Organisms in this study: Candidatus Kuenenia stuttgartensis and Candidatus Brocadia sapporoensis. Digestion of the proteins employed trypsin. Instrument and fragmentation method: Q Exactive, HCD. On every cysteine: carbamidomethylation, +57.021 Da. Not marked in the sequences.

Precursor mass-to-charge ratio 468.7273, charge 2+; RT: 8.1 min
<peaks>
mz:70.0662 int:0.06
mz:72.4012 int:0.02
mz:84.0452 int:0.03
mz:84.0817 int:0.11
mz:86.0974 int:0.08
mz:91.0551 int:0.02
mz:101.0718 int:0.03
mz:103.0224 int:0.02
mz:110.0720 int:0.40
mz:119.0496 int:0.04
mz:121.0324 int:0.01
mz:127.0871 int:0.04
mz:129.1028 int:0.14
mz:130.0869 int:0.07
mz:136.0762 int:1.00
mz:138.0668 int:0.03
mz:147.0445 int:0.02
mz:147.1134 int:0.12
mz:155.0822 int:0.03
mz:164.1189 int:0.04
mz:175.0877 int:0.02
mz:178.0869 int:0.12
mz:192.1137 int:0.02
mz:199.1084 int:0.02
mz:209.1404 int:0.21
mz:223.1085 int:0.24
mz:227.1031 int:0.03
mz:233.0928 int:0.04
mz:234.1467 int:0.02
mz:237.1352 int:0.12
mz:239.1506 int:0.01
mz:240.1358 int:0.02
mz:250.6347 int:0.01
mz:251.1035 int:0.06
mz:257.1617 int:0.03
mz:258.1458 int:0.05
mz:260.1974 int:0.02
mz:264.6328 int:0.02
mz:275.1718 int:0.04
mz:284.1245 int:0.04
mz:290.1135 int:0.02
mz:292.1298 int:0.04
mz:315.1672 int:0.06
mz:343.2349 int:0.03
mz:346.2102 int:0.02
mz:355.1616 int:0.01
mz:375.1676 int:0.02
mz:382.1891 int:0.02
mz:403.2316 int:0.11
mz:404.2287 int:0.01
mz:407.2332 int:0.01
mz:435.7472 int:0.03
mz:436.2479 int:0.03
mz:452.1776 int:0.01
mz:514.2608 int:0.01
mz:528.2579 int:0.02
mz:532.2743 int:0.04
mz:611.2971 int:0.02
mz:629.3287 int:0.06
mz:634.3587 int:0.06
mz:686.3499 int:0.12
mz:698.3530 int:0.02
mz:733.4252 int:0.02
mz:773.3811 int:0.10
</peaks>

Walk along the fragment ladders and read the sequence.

Precursor m/z 468.7273, charge 2+, neutral mass 935.440 Da.

Take water plus a proton (19.018) as the start and read the y series from the C-terminus:
y1 147.1134: +128.0956 = K
y2 275.1718: +128.0584 = Q
y3 346.2102: +71.0384 = A
y4 403.2316: +57.0214 = G
y5 532.2743: +129.0427 = E
y6 629.3287: +97.0544 = P
y7 686.3499: +57.0212 = G
y8 773.3811: +87.0312 = S
Delta (MH+ - last y): 163.07 = Y

The matched sequence, YSGPEGAQK, has a theoretical mass of 935.435 Da.

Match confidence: near certain
Explained peaks: 70.0662 = imm P; 84.0452 = imm E-H2O; 84.0817 = imm K-NH3; 101.0718 = imm Q; 127.0871 = internal GP-CO; 129.1028 = y1-H2O; 130.0869 = y1-NH3; 136.0762 = imm Y; 147.1134 = y1; 155.0822 = internal GP; 199.1084 = internal PE-CO; 223.1085 = a2; 227.1031 = internal PE; 233.0928 = b2-H2O; 251.1035 = b2; 257.1617 = y2-H2O; 258.1458 = y2-NH3; 275.1718 = y2; 284.1245 = internal GPE; 290.1135 = b3-H2O; 315.1672 = y6^2+; 346.2102 = y3; 355.1616 = internal PEGA; 403.2316 = y4; 514.2608 = y5-H2O; 532.2743 = y5; 629.3287 = y6; 686.3499 = y7; 773.3811 = y8